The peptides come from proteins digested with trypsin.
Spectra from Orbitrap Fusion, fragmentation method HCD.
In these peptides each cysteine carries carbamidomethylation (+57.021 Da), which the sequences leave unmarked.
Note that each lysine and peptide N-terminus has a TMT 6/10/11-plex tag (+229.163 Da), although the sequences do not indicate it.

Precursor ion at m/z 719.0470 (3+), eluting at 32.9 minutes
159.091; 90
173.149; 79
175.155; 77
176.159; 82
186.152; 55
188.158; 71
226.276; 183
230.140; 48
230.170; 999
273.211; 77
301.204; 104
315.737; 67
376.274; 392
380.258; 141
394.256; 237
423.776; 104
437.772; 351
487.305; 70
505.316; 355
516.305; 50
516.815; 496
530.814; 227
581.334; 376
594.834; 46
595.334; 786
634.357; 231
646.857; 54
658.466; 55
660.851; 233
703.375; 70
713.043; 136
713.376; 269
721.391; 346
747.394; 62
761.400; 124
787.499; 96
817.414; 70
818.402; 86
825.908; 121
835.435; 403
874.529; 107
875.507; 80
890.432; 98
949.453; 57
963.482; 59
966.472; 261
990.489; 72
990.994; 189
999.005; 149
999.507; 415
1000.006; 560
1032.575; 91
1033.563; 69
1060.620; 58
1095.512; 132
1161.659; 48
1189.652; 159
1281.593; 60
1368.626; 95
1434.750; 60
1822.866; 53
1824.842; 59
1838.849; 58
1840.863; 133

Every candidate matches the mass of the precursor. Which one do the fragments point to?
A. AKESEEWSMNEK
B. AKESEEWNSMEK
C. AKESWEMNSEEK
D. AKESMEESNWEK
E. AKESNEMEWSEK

AKESWEMNSEEK, candidate C. Matched b and y ions stand at 13 for A, 12 for B, 24 for C, 12 for D and 12 for E.

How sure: 0.99
Assigned peaks:
| m/z | ion |
|---|---|
| 159.091 | imm W |
| 230.170 | intact tag |
| 273.211 | a1 |
| 301.204 | b1 |
| 376.274 | y1 |
| 394.256 | b3 2+ |
| 437.772 | b4 2+ |
| 487.305 | y2-H2O |
| 505.316 | y2 |
| 530.814 | b5 2+ |
| 595.334 | b6 2+ |
| 634.357 | y3 |
| 658.466 | b2 |
| 660.851 | b7 2+ |
| 703.375 | y4-H2O |
| 713.043 | precursor-H2O 3+ |
| 713.376 | precursor-NH3 3+ |
| 721.391 | y4 |
| 761.400 | b9 2+ |
| 787.499 | b3 |
| 817.414 | y5-H2O |
| 818.402 | y5-NH3 |
| 825.908 | b10 2+ |
| 835.435 | y5 |
| 874.529 | b4 |
| 890.432 | b11 2+ |
| 949.453 | y6-NH3 |
| 966.472 | y6 |
| 1060.620 | b5 |
| 1095.512 | y7 |
| 1161.659 | a6 |
| 1189.652 | b6 |
| 1281.593 | y8 |
| 1368.626 | y9 |
| 1434.750 | b8 |